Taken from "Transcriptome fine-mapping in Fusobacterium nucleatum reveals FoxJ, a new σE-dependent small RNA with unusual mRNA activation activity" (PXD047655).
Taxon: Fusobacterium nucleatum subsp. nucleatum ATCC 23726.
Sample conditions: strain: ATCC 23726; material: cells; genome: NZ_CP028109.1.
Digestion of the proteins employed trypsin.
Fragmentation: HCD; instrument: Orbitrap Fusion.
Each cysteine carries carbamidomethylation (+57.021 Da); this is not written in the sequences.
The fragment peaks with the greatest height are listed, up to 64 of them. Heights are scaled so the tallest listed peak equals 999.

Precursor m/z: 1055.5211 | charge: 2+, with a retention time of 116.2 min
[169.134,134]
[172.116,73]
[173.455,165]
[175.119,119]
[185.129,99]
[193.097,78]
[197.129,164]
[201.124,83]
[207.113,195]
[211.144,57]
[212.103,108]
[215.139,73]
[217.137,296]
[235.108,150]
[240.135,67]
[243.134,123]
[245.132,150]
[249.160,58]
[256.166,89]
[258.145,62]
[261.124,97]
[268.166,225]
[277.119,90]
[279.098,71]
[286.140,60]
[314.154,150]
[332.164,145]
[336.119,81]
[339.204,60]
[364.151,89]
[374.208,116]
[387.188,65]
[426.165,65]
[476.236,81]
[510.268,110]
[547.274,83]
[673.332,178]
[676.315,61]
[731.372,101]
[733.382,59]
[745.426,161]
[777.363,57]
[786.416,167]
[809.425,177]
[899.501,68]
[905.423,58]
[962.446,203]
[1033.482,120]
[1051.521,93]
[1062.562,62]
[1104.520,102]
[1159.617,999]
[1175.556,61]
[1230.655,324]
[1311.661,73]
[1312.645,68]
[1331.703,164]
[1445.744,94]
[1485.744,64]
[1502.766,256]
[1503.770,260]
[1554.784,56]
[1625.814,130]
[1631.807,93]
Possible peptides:
1. MLSFEGNTAPYLLYTYAR (confidence 0.99)
Formula: C98H144N22O28S
Theoretical neutral mass: 2109.0241 Da
Error: +1.7 ppm
Explained intensity: 55%
Bonds covered: 14 of 17
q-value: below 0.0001
Protein: Arginine--tRNA ligase (argS, Q8RG14)
Species: Fusobacterium nucleatum
Precursor neutral mass: 2109.028 Da
Residues whose order the peaks leave open: M1-L2, T15-A17
Annotation: 175.119 y1+ | 201.124 internal-LS | 207.113 internal-SF-CO | 217.137 a2+ | 235.108 internal-SF | 245.132 b2+ | 261.124 internal-PY | 277.119 internal-FE | 314.154 b3-H2O+ | 332.164 b3+ | 364.151 internal-SFE | 374.208 internal-PYL | 510.268 y4+ | 673.332 y5+ | 786.416 y6+ | 899.501 y7+ | 1062.562 y8+ | 1159.617 y9+ | 1230.655 y10+ | 1331.703 y11+ | 1445.744 y12+ | 1485.744 y13-NH3+ | 1502.766 y13+ | 1503.770 y13+ iso1 | 1631.807 y14+
Likely also present: ELVSALEEHFGVTAAAPVAVAAAGGATEAAEEK, 3+, precursor 1056.20. Ions: 243.134 b2+ | 476.236 y4+ | 547.274 y5+ | 676.315 y6+ | 777.363 y7+ | 905.423 y9+ | 962.446 y10+ | 1033.482 y11+ | 1104.520 y12+ | 1175.556 y13+ | 1311.661 b12+ | 1554.784 b15+ | 1625.814 b16+